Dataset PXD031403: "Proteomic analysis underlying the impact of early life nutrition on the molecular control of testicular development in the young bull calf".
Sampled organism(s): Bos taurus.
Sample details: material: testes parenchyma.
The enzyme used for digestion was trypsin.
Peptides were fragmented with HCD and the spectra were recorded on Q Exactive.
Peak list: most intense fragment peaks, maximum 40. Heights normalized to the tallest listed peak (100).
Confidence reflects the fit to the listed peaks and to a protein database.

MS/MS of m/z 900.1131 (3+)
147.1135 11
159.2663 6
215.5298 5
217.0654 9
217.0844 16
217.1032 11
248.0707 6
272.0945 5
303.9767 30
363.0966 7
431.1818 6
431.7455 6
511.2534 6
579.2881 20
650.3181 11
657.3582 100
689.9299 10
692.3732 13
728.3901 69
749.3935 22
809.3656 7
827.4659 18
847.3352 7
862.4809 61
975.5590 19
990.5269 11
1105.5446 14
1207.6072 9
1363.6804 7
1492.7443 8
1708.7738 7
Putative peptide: HNVEVLGILSDDAETDYVAPGENLK [almost certain]
Elemental formula: C117H184N30O43 | Calculated mass: 2697.3134 Da | Precursor mass error: +1.5 ppm | Matched intensity: 76% | Backbone bonds with an ion: 13 of 24 | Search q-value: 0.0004 | Taxon: Bos taurus
Marked peaks: 657.3582 -> y6; 728.3901 -> y7; 862.4809 -> b8; 749.3935 -> b7; 579.2881 -> b5; 975.5590 -> b9; 827.4659 -> y8; 217.0844 -> int TD; 1105.5446 -> y10; 692.3732 -> b6; 990.5269 -> y9; 147.1135 -> y1; 1492.7443 -> b14; 1708.7738 -> b16; 1363.6804 -> b13; 431.7455 -> b8++; 511.2534 -> int PGENL